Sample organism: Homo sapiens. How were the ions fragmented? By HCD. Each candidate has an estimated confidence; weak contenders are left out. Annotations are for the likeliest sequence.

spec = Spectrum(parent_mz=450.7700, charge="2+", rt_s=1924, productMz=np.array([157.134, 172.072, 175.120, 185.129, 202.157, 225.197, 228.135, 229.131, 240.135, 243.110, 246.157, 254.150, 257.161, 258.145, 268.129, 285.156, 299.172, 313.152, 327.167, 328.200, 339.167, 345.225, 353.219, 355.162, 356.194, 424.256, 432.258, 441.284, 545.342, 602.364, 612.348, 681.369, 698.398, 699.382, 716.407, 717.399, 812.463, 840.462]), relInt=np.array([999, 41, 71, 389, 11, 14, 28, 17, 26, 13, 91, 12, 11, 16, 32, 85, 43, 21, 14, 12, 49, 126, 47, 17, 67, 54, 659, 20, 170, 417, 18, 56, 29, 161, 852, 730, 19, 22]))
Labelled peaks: [(157.134, "a2"), (172.072, "int(NG)"), (175.120, "y1"), (185.129, "b2"), (228.135, "int(LN)"), (229.131, "y2-NH3"), (240.135, "int(GLS-H2O)"), (246.157, "y2"), (258.145, "int(GLS)"), (285.156, "int(LNG)"), (299.172, "b3"), (328.200, "y3-NH3"), (339.167, "b4-NH3"), (345.225, "y3"), (356.194, "b4"), (432.258, "y4"), (545.342, "y5"), (602.364, "y6"), (698.398, "y7-H2O"), (699.382, "y7-NH3"), (716.407, "y7"), (812.463, "y8-NH3")]
Potential peptides:
  ALNGLSVAR - fairly confident
Modified residues: none | Molecular formula: C38H69N13O12 | Intensity explained: 80% | From protein: Tyrosine-protein phosphatase non-receptor type 14 (PTPN14, Q15678) | Taxon: Homo sapiens | Observed mass: 899.525 Da | Order not fixed by the main ion series: A1-L2